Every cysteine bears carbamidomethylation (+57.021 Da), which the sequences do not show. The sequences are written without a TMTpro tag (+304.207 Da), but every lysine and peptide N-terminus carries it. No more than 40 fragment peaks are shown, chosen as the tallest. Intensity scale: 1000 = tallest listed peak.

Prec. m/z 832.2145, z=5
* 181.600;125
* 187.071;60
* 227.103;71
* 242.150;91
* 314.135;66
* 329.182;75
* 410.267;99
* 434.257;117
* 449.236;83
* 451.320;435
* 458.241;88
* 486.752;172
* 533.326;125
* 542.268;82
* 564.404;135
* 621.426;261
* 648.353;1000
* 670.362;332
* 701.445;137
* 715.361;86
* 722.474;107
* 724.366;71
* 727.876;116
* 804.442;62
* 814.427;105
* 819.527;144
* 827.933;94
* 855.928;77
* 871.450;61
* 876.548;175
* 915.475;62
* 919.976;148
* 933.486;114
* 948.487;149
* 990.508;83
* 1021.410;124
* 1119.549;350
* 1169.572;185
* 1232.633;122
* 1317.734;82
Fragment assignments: 187.071 (int. GE), 227.103 (int. PE), 242.150 (int. LQ), 314.135 (int. PES), 329.182 (int. LQS), 410.267 (y5 2+), 434.257 (b1), 451.320 (y1), 533.326 (b2), 564.404 (y2), 621.426 (y3), 648.353 (b3), 722.474 (y4), 727.876 (y11 2+), 814.427 (b5-H2O), 819.527 (y5), 827.933 (y13 2+), 871.450 (y14 2+), 876.548 (y6), 915.475 (b6-H2O), 919.976 (y15 2+), 933.486 (b6), 948.487 (y16 2+), 990.508 (b7), 1119.549 (b8), 1169.572 (y20 2+), 1232.633 (b9), 1317.734 (y10)
Possible sequences:
#1 EVDPSTGELQSLQMPESEGPSSLDPSQEGPTGLK with a sodium ion in place of a proton (+21.982 Da) (unlocalised) (90%)
Protein's organism: Mus musculus | Measured neutral mass: 4156.036 Da

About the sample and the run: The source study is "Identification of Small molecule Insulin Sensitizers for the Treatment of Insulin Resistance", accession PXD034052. Origin (species): Mus musculus. The study develops a luminescence-based high-throughput assay for GLUT4 translocation and identifies a small-molecule insulin sensitizer that acts through Unc119 proteins, independently of PPAR. Proteomics samples were TMTpro 16-plex labelled, pooled and fractionated, so each run holds a mix of conditions. Reduction, alkylation, SP3 cleanup, trypsin/Lys-C digestion, TMTpro-16plex labelling, pooling, basic pH reverse-phase fractionation (24 fractions, 12 analysed), stage-tip desalting, LC-MS/MS on Orbitrap Eclipse. Experimental condition: multiplex: pooled TMTpro-16plex channels of mixed experimental conditions. The enzyme used for digestion was trypsin. MS/MS on Orbitrap Eclipse, fragmentation by HCD.